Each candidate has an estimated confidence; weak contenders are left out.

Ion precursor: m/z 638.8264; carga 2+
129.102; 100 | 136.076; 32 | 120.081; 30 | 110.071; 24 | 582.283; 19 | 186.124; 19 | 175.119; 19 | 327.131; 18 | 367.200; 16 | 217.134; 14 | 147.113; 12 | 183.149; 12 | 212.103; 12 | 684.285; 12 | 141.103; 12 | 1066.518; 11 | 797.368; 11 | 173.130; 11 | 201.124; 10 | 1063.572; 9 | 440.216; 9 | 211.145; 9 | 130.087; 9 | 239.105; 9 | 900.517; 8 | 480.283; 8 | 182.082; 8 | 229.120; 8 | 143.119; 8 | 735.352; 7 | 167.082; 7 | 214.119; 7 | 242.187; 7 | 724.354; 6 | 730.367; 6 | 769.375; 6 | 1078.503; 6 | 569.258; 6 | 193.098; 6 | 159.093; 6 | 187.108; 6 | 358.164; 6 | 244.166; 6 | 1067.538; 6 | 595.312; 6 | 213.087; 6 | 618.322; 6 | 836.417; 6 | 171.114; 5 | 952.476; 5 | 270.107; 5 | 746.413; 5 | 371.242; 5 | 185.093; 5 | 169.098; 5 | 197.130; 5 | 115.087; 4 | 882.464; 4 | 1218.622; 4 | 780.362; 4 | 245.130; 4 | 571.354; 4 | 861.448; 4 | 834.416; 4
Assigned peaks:
- 136.08: immonium Y
- 182.08: y1
- 183.15: a2
- 211.15: b2
- 239.11: y2
- 327.13: internal-PND
- 358.16: internal-DLE
- 367.20: y3
- 440.22: b4
- 480.28: y4
- 569.26: internal-PNDLE
- 582.28: y10++
- 595.31: y5
- 684.29: internal-PNDLED
- 724.35: y6
- 769.38: a7
- 797.37: b7
- 952.48: y8
- 1066.52: y9
Proposed sequence: LPNDLEDLKGY, very high, 99%
Modified residues: none; Molecular formula: C57H89N13O20; Calculated monoisotopic mass: 1275.6347 Da; Precursor error: +2.8 ppm; Intensity explained: 31%; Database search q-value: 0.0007; From protein: Laminin subunit alpha-3 (LAMA3, Q16787); Position in protein: 2403-2413; Organism: Homo sapiens; Precursor neutral mass: 1275.638 Da; Cleavage: one end was not made by the enzyme; Stretches of unproven order: none

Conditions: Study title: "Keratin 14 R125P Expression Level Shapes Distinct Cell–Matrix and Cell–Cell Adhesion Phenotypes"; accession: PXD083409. The origin of the sample is Homo sapiens. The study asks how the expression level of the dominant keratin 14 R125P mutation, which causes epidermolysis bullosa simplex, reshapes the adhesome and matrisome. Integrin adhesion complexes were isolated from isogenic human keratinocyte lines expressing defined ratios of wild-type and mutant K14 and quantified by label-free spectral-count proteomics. The protease here was trypsin. The mass spectrometer used for acquisition was Q Exactive HF.